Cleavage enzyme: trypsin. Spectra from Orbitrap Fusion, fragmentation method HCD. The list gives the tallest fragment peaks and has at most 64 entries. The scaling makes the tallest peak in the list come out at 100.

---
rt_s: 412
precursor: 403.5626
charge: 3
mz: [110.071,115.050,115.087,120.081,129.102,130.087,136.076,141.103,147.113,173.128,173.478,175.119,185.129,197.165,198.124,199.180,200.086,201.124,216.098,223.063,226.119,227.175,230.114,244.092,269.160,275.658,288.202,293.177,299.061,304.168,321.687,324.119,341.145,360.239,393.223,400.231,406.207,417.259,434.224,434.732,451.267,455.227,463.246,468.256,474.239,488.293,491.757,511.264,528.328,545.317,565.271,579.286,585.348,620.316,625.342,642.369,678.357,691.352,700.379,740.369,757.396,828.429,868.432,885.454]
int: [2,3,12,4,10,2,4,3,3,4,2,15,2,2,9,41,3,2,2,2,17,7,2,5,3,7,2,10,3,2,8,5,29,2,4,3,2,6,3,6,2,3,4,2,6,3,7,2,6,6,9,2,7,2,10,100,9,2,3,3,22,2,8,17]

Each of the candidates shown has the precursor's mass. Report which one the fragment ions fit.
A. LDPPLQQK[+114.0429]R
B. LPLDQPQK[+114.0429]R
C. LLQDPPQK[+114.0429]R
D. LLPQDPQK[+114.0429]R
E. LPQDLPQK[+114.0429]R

Answer: D
The b and y ion matches total 3 for A, 6 for B, 7 for C, 9 for D and 5 for E.

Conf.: almost certain, 99%
Annotated peaks: y1 (175.119), y2 (417.259), y3 (545.317), y4 (642.369), y4 2+ (321.687), y5 (757.396), y6 (885.454), y7 2+ (491.757), b2 (227.175), y2-NH3 (400.231), y4-NH3 (625.342), y5-NH3 (740.369), y6-NH3 (868.432), y6-H2O 2+ (434.224), a2 (199.180), internal PQ-CO (198.124), internal QD-CO (216.098), internal PQ (226.119), internal QD (244.092), internal PQD (341.145), internal PQK[+114.0429] (468.256)